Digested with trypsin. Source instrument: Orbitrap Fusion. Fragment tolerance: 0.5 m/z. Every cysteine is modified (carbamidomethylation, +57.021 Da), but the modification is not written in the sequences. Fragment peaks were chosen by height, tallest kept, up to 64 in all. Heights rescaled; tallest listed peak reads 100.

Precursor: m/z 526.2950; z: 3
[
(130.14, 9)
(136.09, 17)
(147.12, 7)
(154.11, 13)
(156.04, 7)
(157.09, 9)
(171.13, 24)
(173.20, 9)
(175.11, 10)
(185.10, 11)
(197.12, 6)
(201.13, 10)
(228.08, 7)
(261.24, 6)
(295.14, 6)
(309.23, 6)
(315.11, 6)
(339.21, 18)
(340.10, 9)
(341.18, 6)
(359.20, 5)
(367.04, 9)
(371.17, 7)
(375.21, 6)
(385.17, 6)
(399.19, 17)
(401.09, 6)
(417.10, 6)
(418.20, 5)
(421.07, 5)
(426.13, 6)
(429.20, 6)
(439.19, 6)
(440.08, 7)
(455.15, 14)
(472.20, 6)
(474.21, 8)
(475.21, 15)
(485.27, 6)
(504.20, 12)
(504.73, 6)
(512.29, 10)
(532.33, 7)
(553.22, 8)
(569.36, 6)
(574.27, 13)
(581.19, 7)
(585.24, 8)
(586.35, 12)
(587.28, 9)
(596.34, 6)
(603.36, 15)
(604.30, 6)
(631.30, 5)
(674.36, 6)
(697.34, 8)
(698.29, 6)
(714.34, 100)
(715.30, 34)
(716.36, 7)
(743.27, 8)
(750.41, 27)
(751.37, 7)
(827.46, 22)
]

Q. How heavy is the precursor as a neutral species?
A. With 1.00728 as the proton mass, (m/z − 1.00728) × 3 = 1575.863 Da.

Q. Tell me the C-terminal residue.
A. K = lysine.

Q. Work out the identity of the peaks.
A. 130.14 (y1-17); 147.12 (y1); 261.24 (y2); 371.17 (a3); 399.19 (b3); 475.21 (y4); 512.29 (b4); 586.35 (y5-17); 603.36 (y5); 604.30 (y5 13C); 697.34 (b6-17); 714.34 (b6); 715.30 (b6 13C); 750.41 (y6); 751.37 (y6 13C); 827.46 (b7)

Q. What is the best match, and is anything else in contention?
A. REILSDIFQTLNK 0.99

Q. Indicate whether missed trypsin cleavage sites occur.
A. Number missed: 1, directly after R1.

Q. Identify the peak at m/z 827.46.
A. The ion b7 accounts for m/z 827.46: the first 7 residues (REILSDI), charge 1+.

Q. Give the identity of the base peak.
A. Ion b6 is the peak at m/z 714.34: the first 6 residues (REILSD), charge 1+.

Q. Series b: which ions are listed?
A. b3, b4, b6 and b7.